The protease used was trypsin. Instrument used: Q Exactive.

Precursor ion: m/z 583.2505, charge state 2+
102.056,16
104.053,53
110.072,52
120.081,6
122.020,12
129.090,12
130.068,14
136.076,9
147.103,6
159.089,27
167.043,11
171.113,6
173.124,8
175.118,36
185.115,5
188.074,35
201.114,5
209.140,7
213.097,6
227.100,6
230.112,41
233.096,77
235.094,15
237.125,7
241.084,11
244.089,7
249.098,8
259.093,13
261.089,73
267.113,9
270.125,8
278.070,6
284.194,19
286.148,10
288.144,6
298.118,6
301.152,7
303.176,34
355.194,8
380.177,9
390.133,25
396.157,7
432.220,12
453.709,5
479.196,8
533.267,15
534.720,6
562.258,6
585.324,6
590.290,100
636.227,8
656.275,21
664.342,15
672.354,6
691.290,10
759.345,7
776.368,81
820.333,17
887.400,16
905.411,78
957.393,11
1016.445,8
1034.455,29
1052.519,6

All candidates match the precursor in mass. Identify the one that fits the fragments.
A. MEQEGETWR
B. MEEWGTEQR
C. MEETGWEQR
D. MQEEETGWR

Choice B (MEEWGTEQR).

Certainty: 99%
Fragment matches:
ion	m/z
immonium E	102.056
immonium M	104.053
immonium W	159.089
y1	175.118
a2	233.096
int(EE-H2O)	241.084
int(EE)	259.093
b2	261.089
y2-NH3	286.148
y2	303.176
y6-NH3++	380.177
b3	390.133
y3	432.220
y4	533.267
y5	590.290
y6-NH3	759.345
y6	776.368
y7-H2O	887.400
y7	905.411
y8-H2O	1016.445
y8	1034.455